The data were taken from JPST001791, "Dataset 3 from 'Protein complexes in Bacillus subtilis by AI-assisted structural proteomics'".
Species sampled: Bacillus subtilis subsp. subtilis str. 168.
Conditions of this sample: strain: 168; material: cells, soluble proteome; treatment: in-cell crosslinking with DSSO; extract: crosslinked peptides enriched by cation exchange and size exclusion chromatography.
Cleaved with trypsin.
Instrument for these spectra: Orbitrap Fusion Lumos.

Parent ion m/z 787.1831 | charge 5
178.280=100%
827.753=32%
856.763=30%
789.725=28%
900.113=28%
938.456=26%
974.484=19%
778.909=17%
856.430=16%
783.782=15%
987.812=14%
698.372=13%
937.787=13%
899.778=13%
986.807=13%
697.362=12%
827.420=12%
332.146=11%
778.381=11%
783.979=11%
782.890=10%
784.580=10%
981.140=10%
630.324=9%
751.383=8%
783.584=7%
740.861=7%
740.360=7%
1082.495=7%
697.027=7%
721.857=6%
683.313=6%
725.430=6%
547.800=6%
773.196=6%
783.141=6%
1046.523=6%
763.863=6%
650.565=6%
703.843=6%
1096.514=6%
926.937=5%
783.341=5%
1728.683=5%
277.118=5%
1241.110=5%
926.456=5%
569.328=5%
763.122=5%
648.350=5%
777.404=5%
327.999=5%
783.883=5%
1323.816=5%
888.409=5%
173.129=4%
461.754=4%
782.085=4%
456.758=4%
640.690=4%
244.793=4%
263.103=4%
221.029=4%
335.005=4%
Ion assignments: y3 = 332.15 | y8 = 926.46 | y18^3 = 697.03 | y19^3 = 751.38 | y20^3 = 789.73 | y21^3 = 827.42 | y22^3 = 856.43 | y24^3 = 937.79 | y25^3 = 986.81 | b5 = 569.33 | b6 = 698.37 | b8 = 974.48 | b11^2 = 683.31 | parent-H2O^5 = 783.58 | parent-NH3^5 = 783.78 | y18^3 M+1 = 697.36 | parent-NH3^5 M+1 = 783.98 | y21^3 M+1 = 827.75 | y22^3 M+1 = 856.76
Call: KTPEIEFEFDESIDYGNRIETLIHELHSEKPSE, 0.90
Chemical formula: C174H263N43O61 | Theoretical neutral mass: 3930.8800 Da | Precursor mass error: -0.2 ppm | Measured neutral mass: 3930.879 Da